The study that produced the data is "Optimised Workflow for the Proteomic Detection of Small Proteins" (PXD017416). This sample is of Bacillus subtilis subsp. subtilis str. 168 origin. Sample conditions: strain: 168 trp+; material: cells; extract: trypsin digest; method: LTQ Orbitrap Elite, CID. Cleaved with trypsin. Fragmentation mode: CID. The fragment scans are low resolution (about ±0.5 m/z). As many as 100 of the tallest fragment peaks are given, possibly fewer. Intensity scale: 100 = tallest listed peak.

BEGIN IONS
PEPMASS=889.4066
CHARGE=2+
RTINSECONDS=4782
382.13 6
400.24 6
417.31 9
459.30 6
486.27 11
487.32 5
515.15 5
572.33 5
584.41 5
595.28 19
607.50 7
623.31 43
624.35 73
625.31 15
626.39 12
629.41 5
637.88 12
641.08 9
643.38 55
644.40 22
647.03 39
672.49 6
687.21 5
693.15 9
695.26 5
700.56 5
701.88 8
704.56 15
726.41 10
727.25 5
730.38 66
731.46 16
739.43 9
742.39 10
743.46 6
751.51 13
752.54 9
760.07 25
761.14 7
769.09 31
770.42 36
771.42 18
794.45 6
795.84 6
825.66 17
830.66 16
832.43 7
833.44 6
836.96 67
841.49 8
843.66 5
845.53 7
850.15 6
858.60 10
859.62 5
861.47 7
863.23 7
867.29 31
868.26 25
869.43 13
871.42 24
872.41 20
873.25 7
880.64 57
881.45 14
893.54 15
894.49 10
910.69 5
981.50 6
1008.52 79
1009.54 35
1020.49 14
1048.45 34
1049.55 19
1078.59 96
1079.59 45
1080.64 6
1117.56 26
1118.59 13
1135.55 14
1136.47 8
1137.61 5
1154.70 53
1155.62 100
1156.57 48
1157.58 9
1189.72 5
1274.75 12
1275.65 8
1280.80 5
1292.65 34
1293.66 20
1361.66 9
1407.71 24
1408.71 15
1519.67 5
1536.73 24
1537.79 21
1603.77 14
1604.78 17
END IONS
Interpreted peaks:
* 400.24 = y3-NH3
* 417.31 = y3
* 486.27 = b4
* 487.32 = b4 isotope
* 595.28 = a5
* 623.31 = b5
* 643.38 = y5
* 644.40 = y5 isotope
* 647.03 = y10^2+
* 704.56 = y11^2+
* 730.38 = y6
* 731.46 = y6 isotope
* 742.39 = a6
* 760.07 = y12-H2O^2+
* 769.09 = y12^2+
* 770.42 = b6
* 771.42 = b6 isotope
* 825.66 = y13^2+
* 880.64 = prec-H2O^2+
* 893.54 = y7
* 894.49 = y7 isotope
* 1008.52 = y8
* 1009.54 = y8 isotope
* 1020.49 = a8
* 1048.45 = b8
* 1049.55 = b8 isotope
* 1117.56 = b9-H2O
* 1118.59 = b9-H2O isotope
* 1135.55 = b9
* 1136.47 = b9 isotope
* 1155.62 = y9
* 1156.57 = y9 isotope
* 1292.65 = y10
* 1293.66 = y10 isotope
* 1361.66 = b11
* 1407.71 = y11
* 1408.71 = y11 isotope
* 1519.67 = y12-NH3
* 1536.73 = y12
* 1537.79 = y12 isotope
* 1603.77 = b13
* 1604.78 = b13 isotope
Peptide: (+57.02)-AIEDHFDYSPELER (90%)
Modified residues: carbamidomethylation on the N-terminus; Elemental formula: C78H112N20O28; Matched intensity: 58%; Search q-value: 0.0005; Precursor neutral mass: 1776.799 Da